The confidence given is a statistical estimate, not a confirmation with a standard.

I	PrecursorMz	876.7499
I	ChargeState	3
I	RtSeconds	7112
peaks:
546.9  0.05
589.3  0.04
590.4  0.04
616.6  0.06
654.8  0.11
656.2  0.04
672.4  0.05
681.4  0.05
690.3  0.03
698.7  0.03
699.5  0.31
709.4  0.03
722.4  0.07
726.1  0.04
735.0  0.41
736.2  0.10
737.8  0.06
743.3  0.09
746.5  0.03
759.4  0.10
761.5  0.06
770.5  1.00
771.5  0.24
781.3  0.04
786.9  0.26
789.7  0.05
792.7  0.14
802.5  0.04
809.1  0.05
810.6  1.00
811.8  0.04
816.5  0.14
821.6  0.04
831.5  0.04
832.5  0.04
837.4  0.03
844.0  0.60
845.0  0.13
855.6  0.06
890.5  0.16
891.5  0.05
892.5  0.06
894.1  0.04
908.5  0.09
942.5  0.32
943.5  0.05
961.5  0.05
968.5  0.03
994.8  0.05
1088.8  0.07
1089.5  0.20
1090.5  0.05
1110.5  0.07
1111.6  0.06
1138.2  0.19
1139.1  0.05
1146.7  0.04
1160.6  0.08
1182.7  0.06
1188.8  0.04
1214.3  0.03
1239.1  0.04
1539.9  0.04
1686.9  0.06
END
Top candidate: (+304.21)-IPDDMSFSEAAAFPMNFVTAY
ID confidence: high
Mods: a TMTpro tag on the N-terminus
Theoretical neutral mass: 2627.2249 Da
Mass error: +1.1 ppm
Share of listed intensity explained: 46%
Protein's organism: Homo sapiens
Neutral mass: 2627.228 Da
Order not shown by the fragments: I1-F7, S8-A10, M15-V18, A20-Y21
Marked peaks: 690.3 b10-H2O++ | 699.5 b10++ | 735.0 b11++ | 761.5 b12-H2O++ | 770.5 b12++ | 844.0 b13++ | 892.5 b14++ | 942.5 y8 | 943.5 y8 13C | 1089.5 y9 | 1090.5 y9 13C | 1110.5 b7 | 1138.2 b18++ | 1160.6 y10 | 1188.8 b19++ | 1686.9 b13

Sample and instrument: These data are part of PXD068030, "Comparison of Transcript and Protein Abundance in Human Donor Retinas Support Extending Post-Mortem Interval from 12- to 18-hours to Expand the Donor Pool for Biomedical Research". The biological material was derived from Homo sapiens. The sample: material: retina (macular punch inferior to fovea); mixed in multiplex: post-mortem interval 12 h and 18 h, 7 donors; fraction: high pH fraction 29% acetonitrile. Protease used: trypsin. Fragment spectra were generated by CID and measured on Orbitrap Eclipse. Low-resolution MS/MS; allow 0.5 m/z on fragment masses.